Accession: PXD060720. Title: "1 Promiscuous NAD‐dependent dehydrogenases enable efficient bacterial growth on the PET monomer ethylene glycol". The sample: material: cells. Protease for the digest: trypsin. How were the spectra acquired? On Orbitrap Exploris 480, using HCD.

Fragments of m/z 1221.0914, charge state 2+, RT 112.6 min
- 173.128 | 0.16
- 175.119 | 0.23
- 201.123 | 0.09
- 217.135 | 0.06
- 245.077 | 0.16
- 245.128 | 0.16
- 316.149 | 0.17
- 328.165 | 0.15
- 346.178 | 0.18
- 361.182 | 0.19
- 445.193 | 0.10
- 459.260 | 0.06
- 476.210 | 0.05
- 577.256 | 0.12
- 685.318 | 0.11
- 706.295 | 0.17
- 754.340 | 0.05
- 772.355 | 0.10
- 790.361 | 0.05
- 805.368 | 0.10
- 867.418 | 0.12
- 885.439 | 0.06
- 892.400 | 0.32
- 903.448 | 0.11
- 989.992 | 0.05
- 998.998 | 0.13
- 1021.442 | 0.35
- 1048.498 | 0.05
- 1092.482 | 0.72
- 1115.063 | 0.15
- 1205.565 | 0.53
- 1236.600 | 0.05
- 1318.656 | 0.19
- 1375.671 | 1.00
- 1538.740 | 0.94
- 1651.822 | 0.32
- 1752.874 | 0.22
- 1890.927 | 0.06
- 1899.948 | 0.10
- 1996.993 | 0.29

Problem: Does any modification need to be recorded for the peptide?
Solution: Nope.

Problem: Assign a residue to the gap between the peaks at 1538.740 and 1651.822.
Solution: The gap equals 113.082 and corresponds to leucine or isoleucine (L/I), which has a residue mass of 113.084.

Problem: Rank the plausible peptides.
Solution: SIDEPFTLYGLLAESVETDADR
Match confidence: firm, 99%

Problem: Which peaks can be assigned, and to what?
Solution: {"y1+": 175.119, "y3+": 361.182, "y4+": 476.210, "y5+": 577.256, "y6+": 706.295, "y7+": 805.368, "y8+": 892.400, "y9+": 1021.442, "y10+": 1092.482, "y11+": 1205.565, "y12+": 1318.656, "y13+": 1375.671, "y14+": 1538.740, "y15+": 1651.822, "y16+": 1752.874, "y17+": 1899.948, "y18+": 1996.993, "y18++": 998.998, "b2+": 201.123, "b3+": 316.149, "b4+": 445.193, "b7+": 790.361, "b8+": 903.448, "b11+": 1236.600, "y18-H2O++": 989.992, "b7-H2O+": 772.355, "b8-H2O+": 885.439, "b9-H2O+": 1048.498, "a2+": 173.128, "internal PF-CO": 217.135, "internal DE": 245.077, "internal PF": 245.128, "internal PFT-H2O": 328.165, "internal PFT": 346.178, "internal PFTL": 459.260}

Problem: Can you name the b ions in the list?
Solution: b2, b3, b4, b7, b8 and b11.

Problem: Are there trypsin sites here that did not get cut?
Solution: Zero missed sites.

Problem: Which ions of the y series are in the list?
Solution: y1, y3, y4, y5, y6, y7, y8, y9, y10, y11, y12, y13, y14, y15, y16, y17 and y18.

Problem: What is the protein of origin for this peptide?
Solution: Extracellular solute-binding protein, family 5 (Pden_0931, A1B0J8), residues 104 to 125.